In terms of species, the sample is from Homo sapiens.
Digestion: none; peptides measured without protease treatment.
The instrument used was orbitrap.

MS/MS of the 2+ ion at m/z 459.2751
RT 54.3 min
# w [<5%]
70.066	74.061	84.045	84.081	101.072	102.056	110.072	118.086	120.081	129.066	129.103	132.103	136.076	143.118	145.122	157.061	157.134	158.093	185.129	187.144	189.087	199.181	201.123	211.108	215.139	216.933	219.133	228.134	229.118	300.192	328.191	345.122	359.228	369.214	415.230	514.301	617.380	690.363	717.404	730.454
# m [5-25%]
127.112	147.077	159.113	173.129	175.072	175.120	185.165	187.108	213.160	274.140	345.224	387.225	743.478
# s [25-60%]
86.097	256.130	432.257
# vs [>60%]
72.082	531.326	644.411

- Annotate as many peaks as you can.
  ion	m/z
y1	175.120
y3	345.224
y4	432.257
y5	531.326
y6	644.411
y7	743.478
b2	175.072
b3	274.140
b4	387.225
y1-NH3	158.093
y4-NH3	415.230
y5-NH3	514.301
b2-H2O	157.061
b3-H2O	256.130
b4-H2O	369.214
a2	147.077
a4	359.228
int SV-CO	159.113
int VL-CO	185.165
int SV	187.108
int VL	213.160
int SVL	300.192
Imm-V	72.082
Imm-L/I	86.097

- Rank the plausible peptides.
  SSVLVSGLR (0.99)

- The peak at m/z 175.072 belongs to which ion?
  The peak at m/z 175.072 comes from b2, that is, the first 2 residues (SS), charge 1+.

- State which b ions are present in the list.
  b2, b3 and b4.

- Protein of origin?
  Ubiquitin-like modifier-activating enzyme 1 (UBA1, P22314), residues 73 to 81.

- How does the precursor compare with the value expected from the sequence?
  m/z calculated: 459.2744. Resulting error: +1.6 ppm.